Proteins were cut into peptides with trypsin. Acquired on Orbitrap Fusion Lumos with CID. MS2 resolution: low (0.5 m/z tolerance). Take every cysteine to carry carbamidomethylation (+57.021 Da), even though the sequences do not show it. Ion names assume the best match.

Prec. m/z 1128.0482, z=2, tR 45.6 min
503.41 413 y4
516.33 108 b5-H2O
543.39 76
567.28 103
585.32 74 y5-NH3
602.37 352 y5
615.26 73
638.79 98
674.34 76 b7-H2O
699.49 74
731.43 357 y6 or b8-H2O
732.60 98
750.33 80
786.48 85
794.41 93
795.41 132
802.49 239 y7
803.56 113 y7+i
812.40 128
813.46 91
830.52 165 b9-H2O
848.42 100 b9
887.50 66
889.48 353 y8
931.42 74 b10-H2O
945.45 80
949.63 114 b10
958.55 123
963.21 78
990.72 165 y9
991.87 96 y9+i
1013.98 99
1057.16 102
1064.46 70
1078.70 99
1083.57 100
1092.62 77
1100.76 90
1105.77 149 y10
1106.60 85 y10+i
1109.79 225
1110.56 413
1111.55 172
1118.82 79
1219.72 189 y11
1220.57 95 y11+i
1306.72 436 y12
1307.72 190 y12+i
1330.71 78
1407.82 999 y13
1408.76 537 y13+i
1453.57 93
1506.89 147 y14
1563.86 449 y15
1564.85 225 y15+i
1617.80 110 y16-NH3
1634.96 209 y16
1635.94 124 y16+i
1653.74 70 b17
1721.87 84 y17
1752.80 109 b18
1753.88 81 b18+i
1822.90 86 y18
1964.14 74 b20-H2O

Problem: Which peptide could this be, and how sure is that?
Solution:
1) MSLTTSAGVTSNDTSAEVTQVR, high

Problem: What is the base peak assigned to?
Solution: mz=1407.82; ion=y13; description=the last 13 residues (TSNDTSAEVTQVR), charge 1+

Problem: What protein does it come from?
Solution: mannose-6-phosphate isomerase (H641_03148, U1GKR4), residues 369 to 390.

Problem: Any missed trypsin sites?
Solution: Zero missed sites.